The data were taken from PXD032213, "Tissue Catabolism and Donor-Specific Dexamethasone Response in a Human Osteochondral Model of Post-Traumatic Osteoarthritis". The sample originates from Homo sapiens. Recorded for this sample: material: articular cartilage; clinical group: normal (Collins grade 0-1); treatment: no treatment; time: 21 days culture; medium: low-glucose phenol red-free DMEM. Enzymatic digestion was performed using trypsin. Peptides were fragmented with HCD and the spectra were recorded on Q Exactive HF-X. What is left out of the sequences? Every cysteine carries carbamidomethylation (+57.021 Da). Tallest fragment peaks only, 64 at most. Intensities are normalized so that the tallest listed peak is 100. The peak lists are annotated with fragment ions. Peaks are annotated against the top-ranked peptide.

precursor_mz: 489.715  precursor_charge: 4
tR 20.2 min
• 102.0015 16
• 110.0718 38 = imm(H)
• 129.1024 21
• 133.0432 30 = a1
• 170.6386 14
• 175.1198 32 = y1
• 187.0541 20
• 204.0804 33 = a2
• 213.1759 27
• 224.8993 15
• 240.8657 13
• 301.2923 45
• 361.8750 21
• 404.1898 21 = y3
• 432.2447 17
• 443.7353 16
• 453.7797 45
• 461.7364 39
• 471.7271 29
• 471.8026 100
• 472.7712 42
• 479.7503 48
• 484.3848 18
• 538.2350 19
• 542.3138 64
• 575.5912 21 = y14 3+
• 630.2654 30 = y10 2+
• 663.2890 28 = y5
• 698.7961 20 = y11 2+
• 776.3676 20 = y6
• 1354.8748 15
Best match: CALNTHGCEHICVNDR
Conf.: high, 90%
Modifications: only the fixed ones | Chemical formula: C76H122N28O27S3 | Monoisotopic mass: 1954.8196 Da | Matched intensity: 30% | Backbone bonds with an ion: 7 of 15 | Protein: Matrilin-3 (MATN3, O15232) | Precursor neutral mass: 1954.831 Da